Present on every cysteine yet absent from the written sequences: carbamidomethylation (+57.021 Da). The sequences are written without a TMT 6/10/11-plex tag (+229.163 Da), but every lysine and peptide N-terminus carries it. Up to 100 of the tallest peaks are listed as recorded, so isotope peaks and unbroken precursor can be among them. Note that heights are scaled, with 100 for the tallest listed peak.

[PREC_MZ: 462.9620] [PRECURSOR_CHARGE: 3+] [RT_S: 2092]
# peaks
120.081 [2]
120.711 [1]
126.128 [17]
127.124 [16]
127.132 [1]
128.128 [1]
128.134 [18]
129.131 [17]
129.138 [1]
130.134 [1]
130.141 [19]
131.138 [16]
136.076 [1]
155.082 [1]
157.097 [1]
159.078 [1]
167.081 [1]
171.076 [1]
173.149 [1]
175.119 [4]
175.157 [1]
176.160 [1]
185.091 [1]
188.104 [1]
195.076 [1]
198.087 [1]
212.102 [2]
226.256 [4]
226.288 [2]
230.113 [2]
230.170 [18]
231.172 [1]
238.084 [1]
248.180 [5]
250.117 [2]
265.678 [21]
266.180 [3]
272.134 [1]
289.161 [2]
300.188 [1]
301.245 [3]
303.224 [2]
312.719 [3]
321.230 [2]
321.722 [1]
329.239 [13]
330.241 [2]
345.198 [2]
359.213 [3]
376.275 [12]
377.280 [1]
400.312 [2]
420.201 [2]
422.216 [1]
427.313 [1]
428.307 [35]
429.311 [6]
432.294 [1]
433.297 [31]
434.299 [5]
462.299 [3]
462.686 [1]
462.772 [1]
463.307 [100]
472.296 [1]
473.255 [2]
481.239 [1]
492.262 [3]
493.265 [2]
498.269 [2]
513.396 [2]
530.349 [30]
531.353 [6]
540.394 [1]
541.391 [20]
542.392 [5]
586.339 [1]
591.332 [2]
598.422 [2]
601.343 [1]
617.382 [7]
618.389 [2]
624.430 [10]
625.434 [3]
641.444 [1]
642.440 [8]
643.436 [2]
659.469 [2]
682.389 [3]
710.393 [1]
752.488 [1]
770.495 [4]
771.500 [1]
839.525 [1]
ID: VVITQSPGK, 99%
Monoisotopic mass: 1385.8648 Da | Matched intensity: 67% | Bond coverage: 8 of 8 | Neutral mass: 1385.864 Da
Marked peaks: 428.31 (b(2)) | 433.30 (y(2)) | 530.35 (y(3)) | 265.68 (y(3) 2+) | 541.39 (b(3)) | 130.14 (reporter ion) | 230.17 (whole tag) | 128.13 (reporter ion) | 129.13 (reporter ion) | 126.13 (reporter ion) | 127.12 (reporter ion) | 131.14 (reporter ion) | 329.24 (b(1)) | 376.28 (y(1)) | 624.43 (b(4)-H2O) | 642.44 (b(4)) | 617.38 (y(4)) | 429.31 (b(2) isotope) | 531.35 (y(3) isotope) | 542.39 (b(3) isotope) | 434.30 (y(2) isotope) | 770.50 (b(5)) | 301.25 (a(1)) | 266.18 (y(3) 2+ isotope) | 625.43 (b(4)-H2O isotope) | 513.40 (a(3)) | 330.24 (b(1) isotope) | 400.31 (a(2)) | 230.11 (internal-TQ) | 618.39 (y(4) isotope) | 212.10 (internal-TQ-H2O) | 752.49 (b(5)-H2O) | 185.09 (internal-SP) | 157.10 (internal-SP-CO) | 300.19 (y(4)-H2O 2+) | 377.28 (y(1) isotope) | 839.53 (b(6)-H2O) | 231.17 (whole tag isotope) | 167.08 (internal-SP-H2O) | 771.50 (b(5) isotope) | 155.08 (internal-PG) | 130.13 (reporter ion) | 128.13 (reporter ion) | 129.14 (reporter ion) | 127.13 (reporter ion)

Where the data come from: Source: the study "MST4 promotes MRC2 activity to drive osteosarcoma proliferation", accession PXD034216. The sample material stems from Homo sapiens. Recorded for this sample: strain: SaOS-2; material: osteosarcoma cells; tmt mix: MST4 overexpression and empty vector control, three replicates each. Peptides were generated by digestion with trypsin. Instrument: Orbitrap Fusion (fragmentation by HCD).